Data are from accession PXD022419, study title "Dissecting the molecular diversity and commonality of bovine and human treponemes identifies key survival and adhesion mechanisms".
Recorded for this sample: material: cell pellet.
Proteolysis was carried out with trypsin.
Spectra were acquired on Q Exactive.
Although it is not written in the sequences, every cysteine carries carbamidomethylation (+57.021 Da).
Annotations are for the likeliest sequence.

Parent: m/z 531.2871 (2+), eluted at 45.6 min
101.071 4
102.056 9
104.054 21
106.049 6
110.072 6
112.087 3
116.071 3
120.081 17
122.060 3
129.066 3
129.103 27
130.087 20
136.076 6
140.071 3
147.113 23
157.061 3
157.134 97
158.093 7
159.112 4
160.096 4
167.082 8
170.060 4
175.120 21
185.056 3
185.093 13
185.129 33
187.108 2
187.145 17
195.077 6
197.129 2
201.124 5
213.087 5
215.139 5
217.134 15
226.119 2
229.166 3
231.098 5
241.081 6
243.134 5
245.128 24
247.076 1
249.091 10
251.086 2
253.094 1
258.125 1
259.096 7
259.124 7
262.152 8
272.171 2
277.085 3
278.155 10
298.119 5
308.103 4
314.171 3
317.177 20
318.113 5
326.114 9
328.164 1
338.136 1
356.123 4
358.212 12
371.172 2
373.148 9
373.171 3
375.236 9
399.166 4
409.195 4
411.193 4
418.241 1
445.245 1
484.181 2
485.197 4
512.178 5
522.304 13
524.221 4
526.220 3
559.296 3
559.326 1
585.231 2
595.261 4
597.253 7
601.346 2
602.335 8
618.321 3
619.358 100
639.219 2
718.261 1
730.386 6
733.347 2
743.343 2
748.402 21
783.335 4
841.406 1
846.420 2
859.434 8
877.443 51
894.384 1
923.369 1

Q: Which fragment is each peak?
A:
175.120,y1 +R
262.152,y2 +S
375.236,y3 +L
522.304,y4 +F
619.358,y5 +P
748.402,y6 +E
877.443,y7 +E
185.129,b2 +AI
314.171,b3 +E
158.093,y1-NH3
245.128,y2-NH3
358.212,y3-NH3
601.346,y5-H2O
602.335,y5-NH3
730.386,y6-H2O
859.434,y7-H2O
157.134,a2
201.124,internal-LS
215.139,internal-IE-CO
243.134,internal-IE
445.245,internal-PFLS
102.056,imm(E)
112.087,imm(R-NH3)
120.081,imm(F)

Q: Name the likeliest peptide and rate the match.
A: AIEEPFLSR
Assignment confidence: 99%